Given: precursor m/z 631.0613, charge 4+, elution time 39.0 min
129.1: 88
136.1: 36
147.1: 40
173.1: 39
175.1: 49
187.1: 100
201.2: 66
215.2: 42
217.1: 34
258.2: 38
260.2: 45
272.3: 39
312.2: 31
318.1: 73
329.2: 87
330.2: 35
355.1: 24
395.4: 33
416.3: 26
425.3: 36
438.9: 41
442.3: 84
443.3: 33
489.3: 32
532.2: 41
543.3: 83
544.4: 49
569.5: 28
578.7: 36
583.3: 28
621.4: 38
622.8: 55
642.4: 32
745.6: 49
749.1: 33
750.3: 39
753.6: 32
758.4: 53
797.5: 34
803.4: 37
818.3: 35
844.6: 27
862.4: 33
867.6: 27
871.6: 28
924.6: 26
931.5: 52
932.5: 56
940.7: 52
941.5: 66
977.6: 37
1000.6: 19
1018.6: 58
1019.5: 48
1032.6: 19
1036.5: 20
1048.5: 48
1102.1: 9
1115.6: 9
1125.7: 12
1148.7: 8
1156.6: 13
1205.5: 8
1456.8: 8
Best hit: TWHHLNSFLETHSSSDVTIGPR [very strong]
PTMs: none; Chemical formula: C111H165N33O35; Calculated mass: 2520.2146 Da; Precursor error: +0.6 ppm; Matched intensity: 35%; Bonds covered: 13 of 21; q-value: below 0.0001; Protein match: Neuron navigator 3 (Nav3, Q80TN7); Protein positions: 2194-2215
Fragment matches: 175.1 = y1, 260.2 = a2, 272.3 = y2, 329.2 = y3, 395.4 = b6²⁺, 438.9 = b7²⁺, 442.3 = y4, 443.3 = y4 M+1, 543.3 = y5, 578.7 = y11²⁺ or y16³⁺, 583.3 = b15-H2O³⁺ or b15-NH3³⁺, 642.4 = y6, 745.6 = y20³⁺, 750.3 = y14²⁺, 844.6 = y8, 931.5 = y9, 940.7 = b16²⁺, 1000.6 = y10-H2O, 1018.6 = y10, 1125.7 = b20²⁺

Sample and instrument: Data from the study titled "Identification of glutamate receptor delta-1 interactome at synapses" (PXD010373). The sample material stems from Mus musculus. Synaptic membranes from P15 brains; IP with anti-GluD1 or rabbit IgG cross-linked to protein G magnetic beads; on-bead trypsin/LysC digestion, C18 StageTip; nanoLC C18 50 cm, 100 min gradient; Orbitrap Fusion, HCD, ion trap MS/MS. Sample details: strain: Swiss; material: brain synaptic membrane fraction; time: postnatal day 15; extract: immunoprecipitation, on-bead tryptic digest. The proteins were cleaved with trypsin. Fragment spectra were generated by HCD and measured on Orbitrap Fusion Lumos. Expect fragment mass errors of up to 0.5 m/z.